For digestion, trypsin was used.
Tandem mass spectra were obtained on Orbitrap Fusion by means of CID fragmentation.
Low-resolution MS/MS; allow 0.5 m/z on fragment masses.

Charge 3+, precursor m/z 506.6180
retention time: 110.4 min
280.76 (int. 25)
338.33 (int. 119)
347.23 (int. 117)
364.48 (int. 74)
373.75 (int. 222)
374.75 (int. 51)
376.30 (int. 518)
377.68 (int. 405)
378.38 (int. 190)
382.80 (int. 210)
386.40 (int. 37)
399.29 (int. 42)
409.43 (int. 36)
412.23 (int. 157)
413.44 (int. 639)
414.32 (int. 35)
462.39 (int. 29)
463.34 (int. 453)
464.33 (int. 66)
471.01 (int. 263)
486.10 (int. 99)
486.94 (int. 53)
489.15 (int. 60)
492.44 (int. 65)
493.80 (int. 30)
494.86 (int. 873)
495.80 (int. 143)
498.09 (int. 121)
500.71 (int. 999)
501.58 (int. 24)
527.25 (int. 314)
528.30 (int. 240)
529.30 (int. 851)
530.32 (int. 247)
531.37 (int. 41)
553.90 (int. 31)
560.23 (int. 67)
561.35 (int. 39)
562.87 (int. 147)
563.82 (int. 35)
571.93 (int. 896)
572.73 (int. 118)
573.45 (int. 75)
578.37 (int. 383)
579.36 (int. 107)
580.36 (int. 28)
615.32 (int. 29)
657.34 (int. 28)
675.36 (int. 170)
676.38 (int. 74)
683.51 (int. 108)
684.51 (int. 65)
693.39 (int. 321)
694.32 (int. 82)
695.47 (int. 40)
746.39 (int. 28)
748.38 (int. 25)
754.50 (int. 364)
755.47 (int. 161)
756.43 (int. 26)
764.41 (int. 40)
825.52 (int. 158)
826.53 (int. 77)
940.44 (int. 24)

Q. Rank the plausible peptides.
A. [TMT6plex]-WIPGAADDSK[TMT6plex] 99%

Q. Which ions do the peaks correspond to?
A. {"p-H2O^3+": 500.71, "b9^2+": 571.93, "b2": 529.30, "b6^2+": 413.44, "y1": 376.30, "y2": 463.34, "b5^2+": 377.68, "y3": 578.37, "b5": 754.50, "y4": 693.39, "b7^2+": 471.01, "b2 13C": 530.32, "y5-H2O^2+": 373.75, "y5^2+": 382.80, "y4-H2O": 675.36, "b5 13C": 755.47, "b6": 825.52, "b9-H2O^2+": 562.87, "y4^2+": 347.23, "b4": 683.51, "y3 13C": 579.36, "y4 13C": 694.32, "b6 13C": 826.53, "y2 13C": 464.33, "y5": 764.41, "y5-H2O": 746.39}

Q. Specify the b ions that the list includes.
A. b2, b4, b5, b6, b7 and b9.